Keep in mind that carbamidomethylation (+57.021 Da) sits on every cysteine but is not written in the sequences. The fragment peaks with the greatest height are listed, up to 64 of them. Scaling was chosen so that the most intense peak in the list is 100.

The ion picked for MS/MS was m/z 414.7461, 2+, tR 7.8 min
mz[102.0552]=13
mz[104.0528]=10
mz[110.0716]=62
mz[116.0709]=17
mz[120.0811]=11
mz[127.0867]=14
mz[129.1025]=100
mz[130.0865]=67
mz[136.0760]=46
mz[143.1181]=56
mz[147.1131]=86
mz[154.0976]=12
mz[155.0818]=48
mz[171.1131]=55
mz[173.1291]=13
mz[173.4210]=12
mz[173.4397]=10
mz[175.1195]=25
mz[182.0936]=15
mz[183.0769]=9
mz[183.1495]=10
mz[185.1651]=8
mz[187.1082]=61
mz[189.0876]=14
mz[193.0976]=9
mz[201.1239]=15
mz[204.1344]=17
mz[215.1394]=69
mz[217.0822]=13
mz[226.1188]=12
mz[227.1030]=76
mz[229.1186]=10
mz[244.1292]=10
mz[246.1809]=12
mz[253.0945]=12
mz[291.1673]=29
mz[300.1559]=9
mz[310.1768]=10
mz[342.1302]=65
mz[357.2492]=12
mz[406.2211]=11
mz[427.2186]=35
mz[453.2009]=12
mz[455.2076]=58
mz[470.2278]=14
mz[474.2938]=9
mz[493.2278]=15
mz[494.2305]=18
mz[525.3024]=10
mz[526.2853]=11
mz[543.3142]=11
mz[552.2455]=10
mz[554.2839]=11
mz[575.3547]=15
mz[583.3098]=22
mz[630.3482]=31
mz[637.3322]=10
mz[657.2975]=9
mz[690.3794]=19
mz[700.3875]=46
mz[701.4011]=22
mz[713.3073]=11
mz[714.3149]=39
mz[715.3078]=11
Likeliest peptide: unknown
Measured neutral mass: 827.478 Da

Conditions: Origin (species): Arabidopsis thaliana. Sample details: strain: T87 cell line; material: cultured cells; genotype: stably expressing 3xFLAG-10xHis-NRPE1 and GFP; extract: anti-FLAG affinity purified Pol V complex; medium: JPL3 medium. The protease here was trypsin. Instrument: Q Exactive (fragmentation by HCD).